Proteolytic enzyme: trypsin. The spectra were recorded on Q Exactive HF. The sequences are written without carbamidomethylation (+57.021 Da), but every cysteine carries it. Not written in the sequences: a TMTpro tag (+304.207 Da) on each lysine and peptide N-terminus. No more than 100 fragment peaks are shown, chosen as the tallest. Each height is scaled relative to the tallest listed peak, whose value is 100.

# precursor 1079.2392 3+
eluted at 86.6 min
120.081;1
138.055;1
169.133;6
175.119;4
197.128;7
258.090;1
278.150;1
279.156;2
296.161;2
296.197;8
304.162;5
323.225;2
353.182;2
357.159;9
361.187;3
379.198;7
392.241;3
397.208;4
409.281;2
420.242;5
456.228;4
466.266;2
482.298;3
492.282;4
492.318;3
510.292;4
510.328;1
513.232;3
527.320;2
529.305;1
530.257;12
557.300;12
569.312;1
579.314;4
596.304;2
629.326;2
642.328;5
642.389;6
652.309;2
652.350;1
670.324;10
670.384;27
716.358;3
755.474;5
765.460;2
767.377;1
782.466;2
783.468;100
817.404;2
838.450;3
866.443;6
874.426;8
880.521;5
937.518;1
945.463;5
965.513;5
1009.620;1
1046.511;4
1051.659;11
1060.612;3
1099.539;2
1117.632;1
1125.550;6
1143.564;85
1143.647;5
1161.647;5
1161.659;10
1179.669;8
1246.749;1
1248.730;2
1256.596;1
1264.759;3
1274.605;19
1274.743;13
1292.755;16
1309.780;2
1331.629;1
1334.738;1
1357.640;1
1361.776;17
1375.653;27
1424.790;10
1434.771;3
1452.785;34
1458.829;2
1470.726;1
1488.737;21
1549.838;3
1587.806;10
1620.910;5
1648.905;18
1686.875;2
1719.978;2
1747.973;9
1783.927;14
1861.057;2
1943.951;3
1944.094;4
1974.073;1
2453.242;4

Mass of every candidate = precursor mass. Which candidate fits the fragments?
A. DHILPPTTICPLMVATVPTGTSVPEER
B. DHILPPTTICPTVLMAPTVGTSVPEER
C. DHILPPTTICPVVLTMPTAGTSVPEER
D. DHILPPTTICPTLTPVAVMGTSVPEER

DHILPPTTICPVVLTMPTAGTSVPEER, option C. b and y ion matches: 22 for A, 22 for B, 32 for C and 22 for D.

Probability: 0.99
Assignments: 175.119 = y1+, 304.162 = y2+, 530.257 = y4+, 629.326 = y5+, 716.358 = y6+, 817.404 = y7+, 874.426 = y8+, 945.463 = y9+, 1046.511 = y10+, 1143.564 = y11+, 1274.605 = y12+, 1375.653 = y13+, 1488.737 = y14+, 1587.806 = y15+, 1686.875 = y16+, 1783.927 = y17+, 1943.951 = y18+, 2453.242 = y23+, 420.242 = b1+, 557.300 = b2+, 279.156 = b2++, 670.384 = b3+, 783.468 = b4+, 392.241 = b4++, 880.521 = b5+, 1179.669 = b8+, 1292.755 = b9+, 1452.785 = b10+, 1549.838 = b11+, 1648.905 = b12+, 1747.973 = b13+, 1861.057 = b14+, 513.232 = y4-NH3+, 1125.550 = y11-H2O+, 1256.596 = y12-H2O+, 1357.640 = y13-H2O+, 1470.726 = y14-H2O+, 765.460 = b4-H2O+, 1060.612 = b7-H2O+, 1161.659 = b8-H2O+, 1274.743 = b9-H2O+, 1434.771 = b10-H2O+, 1944.094 = b15-H2O+, 529.305 = a2+, 642.389 = a3+, 755.474 = a4+, 1264.759 = a9+, 1424.790 = a10+, 1620.910 = a12+, 1719.978 = a13+, 169.133 = int. PV-CO, 197.128 = int. PV, 258.090 = int. CP, 278.150 = int. PPT-H2O, 296.161 = int. PPT, 296.197 = int. PVV, 357.159 = int. CPV, 397.208 = int. PPTT, 409.281 = int. PVVL, 456.228 = int. CPVV, 510.292 = int. PPTTI, 510.328 = int. PVVLT, 670.324 = int. PPTTIC